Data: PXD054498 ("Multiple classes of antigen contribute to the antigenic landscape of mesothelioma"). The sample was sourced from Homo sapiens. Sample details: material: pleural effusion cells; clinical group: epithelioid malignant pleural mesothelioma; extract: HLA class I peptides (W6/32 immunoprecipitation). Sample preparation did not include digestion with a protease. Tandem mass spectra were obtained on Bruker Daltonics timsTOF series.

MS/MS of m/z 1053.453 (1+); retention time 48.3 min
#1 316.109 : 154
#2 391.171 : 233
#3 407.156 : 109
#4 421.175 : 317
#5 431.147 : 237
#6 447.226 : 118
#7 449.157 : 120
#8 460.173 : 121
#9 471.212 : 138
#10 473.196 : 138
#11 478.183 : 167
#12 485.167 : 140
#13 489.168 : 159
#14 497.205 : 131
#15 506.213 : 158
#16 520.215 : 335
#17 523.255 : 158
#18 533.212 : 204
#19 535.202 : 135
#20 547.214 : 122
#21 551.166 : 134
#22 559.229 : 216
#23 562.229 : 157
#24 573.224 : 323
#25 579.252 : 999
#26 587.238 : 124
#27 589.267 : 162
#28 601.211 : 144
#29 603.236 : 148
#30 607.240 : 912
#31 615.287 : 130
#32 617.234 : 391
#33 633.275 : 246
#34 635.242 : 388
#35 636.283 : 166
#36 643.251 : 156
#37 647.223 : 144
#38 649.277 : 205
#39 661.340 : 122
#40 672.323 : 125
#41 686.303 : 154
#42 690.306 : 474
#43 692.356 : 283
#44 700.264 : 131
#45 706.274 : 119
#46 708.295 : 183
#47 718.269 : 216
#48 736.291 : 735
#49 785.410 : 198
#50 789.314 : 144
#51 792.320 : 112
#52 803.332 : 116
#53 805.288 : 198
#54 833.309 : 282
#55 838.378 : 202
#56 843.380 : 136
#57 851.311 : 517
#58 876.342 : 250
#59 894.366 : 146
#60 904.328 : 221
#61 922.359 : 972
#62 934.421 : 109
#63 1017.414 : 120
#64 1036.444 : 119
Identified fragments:
447.226 y4
633.275 y5 +W
690.306 y6 +G
421.175 b4
607.240 b5 +W
736.291 b6 +E
851.311 b7 +D
922.359 b8 +A
615.287 y5-18
672.323 y6-18
934.421 y8-18
718.269 b6-18
833.309 b7-18
904.328 b8-18
579.252 a5
708.295 a6
894.366 a8
1036.444 prec-17
316.109 int(EDA)
391.171 int(FGW)
520.215 int(FGWE)
Proposed peptide: TDFGWEDAL - 99%
Elemental formula: C48H64N10O17
Explained intensity: 51%
Backbone bonds with an ion: 6 of 8
Species: Homo sapiens
Residues whose order the peaks leave open: T1-F3